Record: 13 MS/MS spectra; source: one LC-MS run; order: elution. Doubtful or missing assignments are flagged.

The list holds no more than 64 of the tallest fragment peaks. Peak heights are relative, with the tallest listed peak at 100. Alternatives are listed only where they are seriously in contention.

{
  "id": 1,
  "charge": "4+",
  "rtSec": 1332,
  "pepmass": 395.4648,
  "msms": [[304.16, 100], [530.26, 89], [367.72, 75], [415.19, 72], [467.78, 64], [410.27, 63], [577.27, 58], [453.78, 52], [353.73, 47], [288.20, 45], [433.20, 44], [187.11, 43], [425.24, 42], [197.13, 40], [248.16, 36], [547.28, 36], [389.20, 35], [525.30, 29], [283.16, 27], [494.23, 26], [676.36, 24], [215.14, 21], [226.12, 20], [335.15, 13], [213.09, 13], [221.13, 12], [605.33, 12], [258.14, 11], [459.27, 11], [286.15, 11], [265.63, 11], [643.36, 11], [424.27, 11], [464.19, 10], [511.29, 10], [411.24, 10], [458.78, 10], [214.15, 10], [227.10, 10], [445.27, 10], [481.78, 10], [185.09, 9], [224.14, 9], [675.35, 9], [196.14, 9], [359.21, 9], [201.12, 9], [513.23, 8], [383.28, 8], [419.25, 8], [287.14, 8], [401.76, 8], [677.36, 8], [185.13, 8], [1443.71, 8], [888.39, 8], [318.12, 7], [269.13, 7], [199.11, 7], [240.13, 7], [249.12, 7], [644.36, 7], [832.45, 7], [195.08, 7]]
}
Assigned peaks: 304.16 [y2 +ER], 433.20 [y3 +E], 530.26 [y4 +P], 265.63 [y4^2], 213.09 [b2 +DP], 425.24 [b7^2], 481.78 [b8^2 +L], 525.30 [b9^2 +S], 286.15 [y2-H2O], 287.14 [y2-NH3], 415.19 [y3-H2O], 513.23 [y4-NH3], 547.28 [y9-H2O^2], 195.08 [b2-H2O], 226.12 [b4-NH3^2], 832.45 [b7-NH3], 185.09 [a2]
What it could be:
  DPVRRPQLSPEER	99%

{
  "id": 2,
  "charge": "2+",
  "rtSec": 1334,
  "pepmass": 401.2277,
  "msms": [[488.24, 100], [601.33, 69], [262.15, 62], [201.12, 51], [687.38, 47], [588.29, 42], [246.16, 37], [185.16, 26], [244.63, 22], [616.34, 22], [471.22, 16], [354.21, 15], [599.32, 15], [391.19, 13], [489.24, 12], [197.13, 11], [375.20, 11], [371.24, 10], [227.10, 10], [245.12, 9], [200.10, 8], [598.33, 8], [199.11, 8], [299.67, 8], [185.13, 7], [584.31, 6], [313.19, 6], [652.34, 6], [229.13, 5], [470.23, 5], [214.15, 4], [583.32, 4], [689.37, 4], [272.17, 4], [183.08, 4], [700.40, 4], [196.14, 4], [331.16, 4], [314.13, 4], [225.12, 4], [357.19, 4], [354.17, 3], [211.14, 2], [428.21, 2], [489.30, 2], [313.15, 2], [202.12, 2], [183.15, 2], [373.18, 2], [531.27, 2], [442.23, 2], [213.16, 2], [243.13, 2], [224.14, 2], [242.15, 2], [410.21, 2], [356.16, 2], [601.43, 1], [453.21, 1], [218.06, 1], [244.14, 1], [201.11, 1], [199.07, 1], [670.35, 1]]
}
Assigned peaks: 262.15 [y2 +SR], 391.19 [y3 +E], 488.24 [y4 +P], 244.63 [y4^2], 601.33 [y5 +L], 700.40 [y6 +V], 201.12 [b2 +TV], 244.14 [y2-H2O], 245.12 [y2-NH3], 373.18 [y3-H2O], 470.23 [y4-H2O], 471.22 [y4-NH3], 583.32 [y5-H2O], 584.31 [y5-NH3], 183.15 [LP-CO internal], 185.16 [VL-CO internal], 199.11 [PE-CO internal], 211.14 [LP internal], 213.16 [VL internal], 227.10 [PE internal], 314.13 [PES internal]
What it could be:
  TVLPESR	99%

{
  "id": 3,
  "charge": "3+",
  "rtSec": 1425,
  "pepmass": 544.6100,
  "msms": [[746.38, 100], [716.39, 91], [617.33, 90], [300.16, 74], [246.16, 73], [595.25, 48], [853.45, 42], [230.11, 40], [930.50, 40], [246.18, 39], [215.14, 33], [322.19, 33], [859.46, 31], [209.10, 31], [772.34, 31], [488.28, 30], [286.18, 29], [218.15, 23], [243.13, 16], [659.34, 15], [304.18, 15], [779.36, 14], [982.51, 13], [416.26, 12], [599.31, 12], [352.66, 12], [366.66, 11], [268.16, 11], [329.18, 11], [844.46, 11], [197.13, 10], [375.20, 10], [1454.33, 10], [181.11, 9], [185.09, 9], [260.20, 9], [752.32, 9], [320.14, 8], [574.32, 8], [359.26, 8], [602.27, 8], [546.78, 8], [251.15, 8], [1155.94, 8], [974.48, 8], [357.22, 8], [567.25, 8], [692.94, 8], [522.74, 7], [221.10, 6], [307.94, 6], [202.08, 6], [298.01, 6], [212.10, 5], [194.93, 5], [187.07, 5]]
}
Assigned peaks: 246.16 [y2 +AR], 375.20 [y3 +E], 488.28 [y4 +L], 617.33 [y5 +E], 716.39 [y6 +V], 853.45 [y7 +H], 982.51 [y8 +E], 322.19 [b3 +ALH], 779.36 [b7], 599.31 [y5-H2O], 546.78 [y9-H2O^2], 304.18 [b3-H2O], 181.11 [HA-CO internal], 209.10 [HA internal], 215.14 [EL-CO internal], 243.13 [EL internal], 251.15 [LH internal]
What it could be:
  ALHAEQEHVELEAR	99%

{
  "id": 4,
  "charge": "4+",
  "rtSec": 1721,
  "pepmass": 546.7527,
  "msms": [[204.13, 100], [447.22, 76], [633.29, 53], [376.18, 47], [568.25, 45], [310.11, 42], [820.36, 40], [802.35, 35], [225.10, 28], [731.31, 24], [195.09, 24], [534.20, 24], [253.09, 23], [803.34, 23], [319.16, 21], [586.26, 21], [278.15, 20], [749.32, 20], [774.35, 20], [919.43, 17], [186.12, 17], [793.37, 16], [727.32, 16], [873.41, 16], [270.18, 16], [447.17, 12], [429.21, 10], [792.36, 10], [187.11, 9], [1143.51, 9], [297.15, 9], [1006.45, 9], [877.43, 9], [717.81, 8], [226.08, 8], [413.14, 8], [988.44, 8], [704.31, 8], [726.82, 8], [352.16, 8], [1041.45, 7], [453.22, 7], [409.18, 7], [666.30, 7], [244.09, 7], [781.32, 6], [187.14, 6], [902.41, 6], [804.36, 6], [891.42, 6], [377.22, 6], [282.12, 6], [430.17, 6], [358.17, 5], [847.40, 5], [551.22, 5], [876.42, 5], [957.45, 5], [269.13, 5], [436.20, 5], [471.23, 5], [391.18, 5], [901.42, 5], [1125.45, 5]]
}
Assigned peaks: 204.13 [y2 +GK], 319.16 [y3 +D], 376.18 [y4 +G], 447.22 [y5 +A], 633.29 [y6 +W], 847.40 [y8 +DV], 244.09 [b2 +EN], 471.23 [b4 +AR], 586.26 [b5 +D], 749.32 [b6 +Y], 820.36 [b7 +A], 919.43 [b8 +V], 1006.45 [b9 +S], 1143.51 [b10 +H], 726.82 [b13^2 +GHD], 186.12 [y2-H2O], 187.11 [y2-NH3], 358.17 [y4-H2O], 429.21 [y5-H2O], 226.08 [b2-H2O], 453.22 [b4-H2O], 568.25 [b5-H2O], 731.31 [b6-H2O], 802.35 [b7-H2O], 803.34 [b7-NH3], 901.42 [b8-H2O], 902.41 [b8-NH3], 988.44 [b9-H2O], 717.81 [b13-H2O^2], 792.36 [a7], 195.09 [HG internal], 225.10 [SH internal], 253.09 [HD internal], 282.12 [SHG internal], 310.11 [GHD internal], 352.16 [HDV internal], 409.18 [GHDV internal]
What it could be:
  ENARDYAVSHGHDVWAGDGK	99%

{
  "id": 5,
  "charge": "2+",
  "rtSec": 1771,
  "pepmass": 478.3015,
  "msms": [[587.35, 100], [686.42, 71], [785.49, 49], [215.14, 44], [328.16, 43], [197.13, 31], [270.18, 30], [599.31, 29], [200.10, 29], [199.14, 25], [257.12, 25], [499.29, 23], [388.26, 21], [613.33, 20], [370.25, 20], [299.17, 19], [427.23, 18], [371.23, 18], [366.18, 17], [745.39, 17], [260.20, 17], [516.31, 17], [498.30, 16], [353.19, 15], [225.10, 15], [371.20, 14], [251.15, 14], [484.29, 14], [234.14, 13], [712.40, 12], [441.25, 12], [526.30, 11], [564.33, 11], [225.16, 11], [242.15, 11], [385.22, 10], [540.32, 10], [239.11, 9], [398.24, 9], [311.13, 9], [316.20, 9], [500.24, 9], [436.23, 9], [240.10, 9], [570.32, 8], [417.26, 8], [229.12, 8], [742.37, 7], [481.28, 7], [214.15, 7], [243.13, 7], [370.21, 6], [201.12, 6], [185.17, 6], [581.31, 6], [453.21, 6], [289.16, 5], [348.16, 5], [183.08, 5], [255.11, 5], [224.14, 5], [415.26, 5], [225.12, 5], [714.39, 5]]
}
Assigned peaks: 260.20 [y2 +LK], 388.26 [y3 +Q], 516.31 [y4 +Q], 587.35 [y5 +A], 686.42 [y6 +V], 785.49 [y7 +V], 270.18 [b3 +AVV], 370.25 [y3-H2O], 371.23 [y3-NH3], 499.29 [y4-NH3], 570.32 [y5-NH3], 299.17 [VAQ internal], 328.16 [AQQ internal], 370.21 [QQL internal], 398.24 [VVAQ internal], 427.23 [VAQQ internal], 441.25 [AQQL internal]
What it could be:
  AVVVAQQLK	99%
Likely co-fragmented peptide: LDRLDEEFNRK, charge 3, m/z 478.92; its peaks: 229.12 [b2], 385.22 [b3], 417.26 [y3], 498.30 [b4], 564.33 [y4], 613.33 [b5], 742.37 [b6]

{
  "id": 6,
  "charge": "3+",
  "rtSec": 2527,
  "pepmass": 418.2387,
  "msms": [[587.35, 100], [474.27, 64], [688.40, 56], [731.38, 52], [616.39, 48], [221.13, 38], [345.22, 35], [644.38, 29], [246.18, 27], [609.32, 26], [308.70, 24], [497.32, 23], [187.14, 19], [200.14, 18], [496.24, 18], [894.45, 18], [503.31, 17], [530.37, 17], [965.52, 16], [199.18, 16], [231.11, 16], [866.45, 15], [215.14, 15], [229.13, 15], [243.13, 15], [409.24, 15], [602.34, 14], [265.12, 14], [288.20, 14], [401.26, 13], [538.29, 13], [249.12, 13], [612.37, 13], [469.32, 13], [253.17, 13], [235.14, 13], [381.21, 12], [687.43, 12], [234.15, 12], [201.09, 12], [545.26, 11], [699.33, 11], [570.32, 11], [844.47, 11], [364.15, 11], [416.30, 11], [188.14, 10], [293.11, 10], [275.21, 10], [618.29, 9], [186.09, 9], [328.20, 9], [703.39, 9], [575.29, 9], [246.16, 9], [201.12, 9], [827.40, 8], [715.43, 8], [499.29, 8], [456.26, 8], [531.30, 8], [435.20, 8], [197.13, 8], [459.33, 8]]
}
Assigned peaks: 246.18 [y2 +VK], 409.24 [y3 +Y], 538.29 [y4 +E], 609.32 [y5 +A], 570.32 [y10^2], 497.32 [b5], 644.38 [b6 +F], 715.43 [b7 +A], 844.47 [b8 +E], 199.18 [a2], 469.32 [a5], 616.39 [a6], 687.43 [a7]
What it could be:
  LLRGGFAEYVK	99%
Likely co-fragmented peptide: KIDAALIAAIKK, charge 3, m/z 418.94; its peaks: 275.21 [y2], 459.33 [y4], 499.29 [b5], 530.37 [y5], 612.37 [b6]

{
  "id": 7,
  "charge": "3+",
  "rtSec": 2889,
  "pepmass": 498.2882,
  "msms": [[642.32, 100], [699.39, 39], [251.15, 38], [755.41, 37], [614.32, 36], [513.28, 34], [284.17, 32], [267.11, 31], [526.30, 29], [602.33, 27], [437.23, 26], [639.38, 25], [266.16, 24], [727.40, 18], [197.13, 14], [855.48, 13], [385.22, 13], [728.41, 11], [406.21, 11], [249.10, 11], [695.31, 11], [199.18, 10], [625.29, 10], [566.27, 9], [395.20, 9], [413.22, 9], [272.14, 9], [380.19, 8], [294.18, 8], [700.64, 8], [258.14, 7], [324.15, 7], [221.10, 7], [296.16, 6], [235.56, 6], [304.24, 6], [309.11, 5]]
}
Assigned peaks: 284.17 [y2 +HK], 413.22 [y3 +E], 526.30 [y4 +L], 639.38 [y5 +L], 272.14 [b2 +DR], 385.22 [b3 +L], 513.28 [b4 +Q], 642.32 [b5 +E], 755.41 [b6 +L], 266.16 [y2-H2O], 395.20 [y3-H2O], 625.29 [b5-NH3], 614.32 [a5], 249.10 [EH-H2O internal], 267.11 [EH internal], 380.19 [LEH internal]
What it could be:
  DRLQELVLLEHK	99%

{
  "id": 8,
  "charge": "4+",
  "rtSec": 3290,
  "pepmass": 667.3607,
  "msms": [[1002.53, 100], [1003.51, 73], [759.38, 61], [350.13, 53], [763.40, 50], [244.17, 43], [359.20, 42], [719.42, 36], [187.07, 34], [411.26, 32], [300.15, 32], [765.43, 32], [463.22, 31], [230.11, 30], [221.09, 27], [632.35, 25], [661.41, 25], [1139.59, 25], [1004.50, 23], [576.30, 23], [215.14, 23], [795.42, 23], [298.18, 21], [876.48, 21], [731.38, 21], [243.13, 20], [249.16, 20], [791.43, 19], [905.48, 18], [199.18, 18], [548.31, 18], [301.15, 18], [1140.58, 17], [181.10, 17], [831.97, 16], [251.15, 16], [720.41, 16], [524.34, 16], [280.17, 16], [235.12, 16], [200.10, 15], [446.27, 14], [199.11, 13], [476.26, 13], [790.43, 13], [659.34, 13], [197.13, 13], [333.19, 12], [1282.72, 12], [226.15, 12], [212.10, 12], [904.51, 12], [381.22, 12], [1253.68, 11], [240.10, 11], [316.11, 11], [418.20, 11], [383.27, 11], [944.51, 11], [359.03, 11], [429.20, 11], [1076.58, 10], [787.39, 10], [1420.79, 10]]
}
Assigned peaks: 244.17 [y2 +PK], 381.22 [y3 +H], 719.42 [y6 +PQL], 905.48 [y8 +GE], 1002.53 [y9 +P], 1139.59 [y10 +H], 831.97 [y15^2], 221.09 [b2 +YG], 350.13 [b3 +E], 463.22 [b4 +L], 576.30 [b5 +L], 1004.50 [b9], 226.15 [y2-H2O], 659.34 [b6-H2O], 787.39 [b7-H2O], 548.31 [a5], 280.17 [PTV-H2O internal], 298.18 [PTV internal], 300.15 [GEL internal], 301.15 [TQA internal], 411.26 [PTVL internal], 476.26 [PQLH internal], 524.34 [PTVLL internal]
What it could be:
  YGELLTQAQPTVLLHPGEPQLHPK	90%

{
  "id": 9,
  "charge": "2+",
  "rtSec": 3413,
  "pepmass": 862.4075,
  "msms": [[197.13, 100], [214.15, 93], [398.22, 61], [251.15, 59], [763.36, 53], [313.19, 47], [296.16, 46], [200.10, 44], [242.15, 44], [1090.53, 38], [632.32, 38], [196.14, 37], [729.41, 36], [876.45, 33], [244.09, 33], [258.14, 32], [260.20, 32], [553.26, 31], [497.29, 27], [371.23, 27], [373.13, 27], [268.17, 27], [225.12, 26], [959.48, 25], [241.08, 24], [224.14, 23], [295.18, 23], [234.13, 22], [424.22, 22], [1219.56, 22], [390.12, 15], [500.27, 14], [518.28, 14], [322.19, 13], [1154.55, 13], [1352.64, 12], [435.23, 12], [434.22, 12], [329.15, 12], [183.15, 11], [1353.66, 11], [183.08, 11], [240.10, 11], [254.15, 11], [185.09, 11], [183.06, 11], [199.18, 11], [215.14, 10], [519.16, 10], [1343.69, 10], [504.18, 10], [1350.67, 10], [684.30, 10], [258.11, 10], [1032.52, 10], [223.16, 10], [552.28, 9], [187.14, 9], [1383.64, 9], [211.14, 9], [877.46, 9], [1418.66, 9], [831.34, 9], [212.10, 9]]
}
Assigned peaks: 260.20 [y2 +LK], 518.28 [y4 +EE], 632.32 [y5 +N], 763.36 [y6 +M], 876.45 [y7 +L], 242.15 [b2 +QL], 313.19 [b3 +A], 371.23 [y3-H2O], 500.27 [y4-H2O], 959.48 [y8-CH4SO], 1090.53 [y9-CH4SO], 1219.56 [y10-CH4SO], 1418.66 [y12-CH4SO], 224.14 [b2-H2O], 225.12 [b2-NH3], 295.18 [b3-H2O], 296.16 [b3-NH3], 424.22 [b4-NH3], 552.28 [b5-H2O], 553.26 [b5-NH3], 684.30 [b6-NH3], 831.34 [b7-NH3], 214.15 [a2], 329.15 [AQE internal], 373.13 [NEE internal], 504.18 [MNEE internal]
What it could be:
  QLAQEMM[+15.9949]LMNEELK	85%
  QLAQEM[+15.9949]MLMNEELK	15%

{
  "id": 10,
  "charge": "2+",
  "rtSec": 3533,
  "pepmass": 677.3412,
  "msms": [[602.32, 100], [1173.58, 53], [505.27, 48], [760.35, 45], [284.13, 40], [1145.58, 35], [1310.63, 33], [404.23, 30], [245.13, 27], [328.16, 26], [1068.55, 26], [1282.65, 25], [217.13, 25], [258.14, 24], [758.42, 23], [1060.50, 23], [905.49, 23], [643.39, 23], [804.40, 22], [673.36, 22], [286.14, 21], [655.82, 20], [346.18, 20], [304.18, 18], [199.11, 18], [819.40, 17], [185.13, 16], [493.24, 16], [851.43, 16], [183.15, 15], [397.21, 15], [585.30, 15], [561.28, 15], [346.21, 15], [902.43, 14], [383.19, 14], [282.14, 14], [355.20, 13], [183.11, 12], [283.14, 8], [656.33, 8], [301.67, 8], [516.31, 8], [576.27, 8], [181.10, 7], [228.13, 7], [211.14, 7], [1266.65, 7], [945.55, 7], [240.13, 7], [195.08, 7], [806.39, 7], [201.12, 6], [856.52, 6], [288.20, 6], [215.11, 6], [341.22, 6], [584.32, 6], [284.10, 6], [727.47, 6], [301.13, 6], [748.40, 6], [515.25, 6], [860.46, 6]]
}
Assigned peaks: 288.20 [y2 +LR], 643.39 [y6], 758.42 [y7 +D], 905.49 [y8 +F], 1068.55 [y9 +Y], 584.32 [y10^2 +V], 1282.65 [y11 +D], 286.14 [b3 +ADV], 258.14 [a3]
What it could be:
  ADVYFDAANVLR	99%

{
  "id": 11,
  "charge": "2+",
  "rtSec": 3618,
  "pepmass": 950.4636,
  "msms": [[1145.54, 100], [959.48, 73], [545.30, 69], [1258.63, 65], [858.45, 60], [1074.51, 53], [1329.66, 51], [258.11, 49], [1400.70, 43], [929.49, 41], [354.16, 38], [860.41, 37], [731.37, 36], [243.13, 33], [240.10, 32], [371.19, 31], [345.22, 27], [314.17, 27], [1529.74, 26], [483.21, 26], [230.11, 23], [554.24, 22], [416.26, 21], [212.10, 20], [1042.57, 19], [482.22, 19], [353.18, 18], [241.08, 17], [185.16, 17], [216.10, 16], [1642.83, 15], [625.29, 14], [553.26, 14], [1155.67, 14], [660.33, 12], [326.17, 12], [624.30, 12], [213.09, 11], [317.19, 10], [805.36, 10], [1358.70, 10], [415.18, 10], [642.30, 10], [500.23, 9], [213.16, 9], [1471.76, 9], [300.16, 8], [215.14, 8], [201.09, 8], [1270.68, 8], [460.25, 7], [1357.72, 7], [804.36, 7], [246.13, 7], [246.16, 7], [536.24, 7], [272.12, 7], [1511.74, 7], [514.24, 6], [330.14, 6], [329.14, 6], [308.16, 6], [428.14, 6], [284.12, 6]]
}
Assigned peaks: 246.16 [y2 +AR], 317.19 [y3 +A], 416.26 [y4 +V], 545.30 [y5 +E], 660.33 [y6 +D], 731.37 [y7 +A], 860.41 [y8 +E], 959.48 [y9 +V], 1074.51 [y10 +D], 1145.54 [y11 +A], 1258.63 [y12 +L], 1329.66 [y13 +A], 1400.70 [y14 +A], 1529.74 [y15 +E], 1642.83 [y16 +L], 258.11 [b2 +QE], 371.19 [b3 +L], 500.23 [b4 +E], 1511.74 [y15-H2O], 240.10 [b2-H2O], 241.08 [b2-NH3], 353.18 [b3-H2O], 354.16 [b3-NH3], 482.22 [b4-H2O], 483.21 [b4-NH3], 553.26 [b5-H2O], 554.24 [b5-NH3], 624.30 [b6-H2O], 625.29 [b6-NH3], 230.11 [a2], 201.09 [EA internal], 215.14 [EL-CO internal], 243.13 [EL internal], 272.12 [EAA internal], 314.17 [LEA internal], 415.18 [ADVE internal]
What it could be:
  QELEAALADVEADEVAAR	90%

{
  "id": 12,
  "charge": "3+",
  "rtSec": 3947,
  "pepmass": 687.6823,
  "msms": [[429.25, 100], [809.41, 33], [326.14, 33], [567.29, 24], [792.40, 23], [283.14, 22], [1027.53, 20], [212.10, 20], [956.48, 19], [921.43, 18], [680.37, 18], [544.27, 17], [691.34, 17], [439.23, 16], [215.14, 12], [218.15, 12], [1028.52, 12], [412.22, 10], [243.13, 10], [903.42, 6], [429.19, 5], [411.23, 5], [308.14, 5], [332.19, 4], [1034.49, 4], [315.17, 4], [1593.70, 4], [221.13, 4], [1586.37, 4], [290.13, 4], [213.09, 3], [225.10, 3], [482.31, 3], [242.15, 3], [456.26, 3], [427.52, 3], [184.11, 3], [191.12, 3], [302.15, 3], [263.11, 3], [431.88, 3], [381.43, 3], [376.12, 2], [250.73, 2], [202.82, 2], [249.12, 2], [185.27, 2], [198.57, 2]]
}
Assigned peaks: 218.15 [y2 +AK], 332.19 [y3 +N], 429.25 [y4 +P], 544.27 [y5 +D], 691.34 [y6 +F], 921.43 [y8 +ET], 326.14 [b3 +TSH], 439.23 [b4 +I], 567.29 [b5 +Q], 680.37 [b6 +L], 809.41 [b7 +E], 956.48 [b8 +F], 315.17 [y3-NH3], 411.23 [y4-H2O], 412.22 [y4-NH3], 903.42 [y8-H2O], 308.14 [b3-H2O], 184.11 [PN-CO internal], 212.10 [PN internal], 213.09 [DP internal], 215.14 [LE-CO internal], 221.13 [TF-CO internal], 225.10 [SH internal], 242.15 [IQ internal], 243.13 [LE internal], 249.12 [TF internal], 283.14 [PNA internal]
What it could be:
  TSHIQLEFAIETFDPNAK	99%

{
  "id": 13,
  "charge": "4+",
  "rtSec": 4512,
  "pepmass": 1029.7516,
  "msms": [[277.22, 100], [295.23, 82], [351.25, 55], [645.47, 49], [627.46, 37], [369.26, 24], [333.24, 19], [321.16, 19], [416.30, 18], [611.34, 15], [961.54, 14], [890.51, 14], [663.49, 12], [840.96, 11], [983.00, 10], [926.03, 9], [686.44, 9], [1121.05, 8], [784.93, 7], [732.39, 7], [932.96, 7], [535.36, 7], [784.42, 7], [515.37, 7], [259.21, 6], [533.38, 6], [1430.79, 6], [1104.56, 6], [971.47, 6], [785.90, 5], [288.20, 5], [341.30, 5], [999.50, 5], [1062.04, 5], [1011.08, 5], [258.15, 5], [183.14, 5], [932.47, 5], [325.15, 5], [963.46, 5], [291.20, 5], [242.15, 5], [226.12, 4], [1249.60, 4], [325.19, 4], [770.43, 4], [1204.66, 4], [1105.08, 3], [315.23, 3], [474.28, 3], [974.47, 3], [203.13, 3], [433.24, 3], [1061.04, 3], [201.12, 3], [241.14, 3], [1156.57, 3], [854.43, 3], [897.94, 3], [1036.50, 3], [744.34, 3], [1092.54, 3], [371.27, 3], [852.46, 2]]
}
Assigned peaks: 785.90 [y13^2], 854.43 [y14^2 +H], 897.94 [y15^2 +S], 971.47 [y16^2 +F], 1092.54 [y18^2 +IE], 1121.05 [y19^2 +G], 1156.57 [y20^2 +A], 1249.60 [y22^2 +DA], 325.15 [b4-NH3], 744.34 [b14-H2O^2]
What it could be:
  QAAALDDFKESEEALDAAGIEFSHPVDENNEEVLTRR	60%

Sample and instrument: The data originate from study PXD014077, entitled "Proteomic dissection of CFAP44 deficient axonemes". Organism of origin: Leishmania mexicana MHOM/GT/2001/U1103. The digest was prepared with trypsin. Acquisition details: instrument Q Exactive, fragmentation HCD.